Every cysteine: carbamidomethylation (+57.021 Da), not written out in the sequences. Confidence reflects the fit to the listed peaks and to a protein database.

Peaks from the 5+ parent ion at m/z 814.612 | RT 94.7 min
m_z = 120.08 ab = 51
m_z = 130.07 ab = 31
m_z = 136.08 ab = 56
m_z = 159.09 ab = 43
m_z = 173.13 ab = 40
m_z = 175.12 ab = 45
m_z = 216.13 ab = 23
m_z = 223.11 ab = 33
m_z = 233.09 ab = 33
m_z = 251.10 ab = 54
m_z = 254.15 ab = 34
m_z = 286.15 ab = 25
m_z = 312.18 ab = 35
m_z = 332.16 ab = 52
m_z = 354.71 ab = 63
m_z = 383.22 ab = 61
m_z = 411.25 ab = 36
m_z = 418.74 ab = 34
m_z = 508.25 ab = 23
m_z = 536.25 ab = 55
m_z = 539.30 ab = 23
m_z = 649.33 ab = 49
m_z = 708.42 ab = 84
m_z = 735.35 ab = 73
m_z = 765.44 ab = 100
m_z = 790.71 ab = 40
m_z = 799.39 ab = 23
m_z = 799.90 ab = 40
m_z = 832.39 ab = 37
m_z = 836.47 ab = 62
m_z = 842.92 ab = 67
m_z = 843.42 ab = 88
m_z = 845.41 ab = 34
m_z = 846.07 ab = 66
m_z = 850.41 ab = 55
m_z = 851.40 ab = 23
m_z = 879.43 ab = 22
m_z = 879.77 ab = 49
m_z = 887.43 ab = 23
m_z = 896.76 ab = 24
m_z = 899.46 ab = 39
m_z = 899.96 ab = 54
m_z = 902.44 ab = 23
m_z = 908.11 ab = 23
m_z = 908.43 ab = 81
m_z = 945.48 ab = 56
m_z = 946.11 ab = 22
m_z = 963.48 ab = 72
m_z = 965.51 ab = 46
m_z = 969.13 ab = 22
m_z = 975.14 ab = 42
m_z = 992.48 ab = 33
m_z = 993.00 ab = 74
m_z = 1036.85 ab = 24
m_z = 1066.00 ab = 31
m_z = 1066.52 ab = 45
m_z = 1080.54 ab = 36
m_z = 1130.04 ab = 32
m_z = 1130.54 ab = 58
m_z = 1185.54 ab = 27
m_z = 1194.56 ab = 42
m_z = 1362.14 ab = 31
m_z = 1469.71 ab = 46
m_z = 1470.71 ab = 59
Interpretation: YSVWIGGSILASLSTFQQM[+15.9949]WISKPEYDEAGPSIVHR
Probability: 0.99
Chemical formula: C186H278N46O55S
Fragment assignments:
immonium F 120.08
immonium Y 136.08
immonium W 159.09
y1 175.12
SK internal 216.13
a2 223.11
b2-H2O 233.09
b2 251.10
VW internal 286.15
y2 312.18
b3-H2O 332.16
y6++ 354.71
y7++ 383.22
y3 411.25
y8++ 418.74
a4 508.25
b4 536.25
b5 649.33
y6 708.42
y13++ 735.35
y7 765.44
y14++ 799.39
y14++ 13C 799.90
b8-H2O 832.39
y8 836.47
y15++ 842.92
y15++ 13C 843.42
y21+++ 845.41
b8 850.41
y16++ 899.46
y16++ 13C 899.96
b9-H2O 945.48
b9 963.48
y9 965.51
y18++ 1066.00
y10 1080.54
y19++ 1130.04
y19++ 13C 1130.54
y20-NH3++ 1185.54
y13 1469.71
y13 13C 1470.71

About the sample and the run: The sample was sourced from Homo sapiens. Proteins were cut into peptides with trypsin. MS/MS fragmentation: HCD.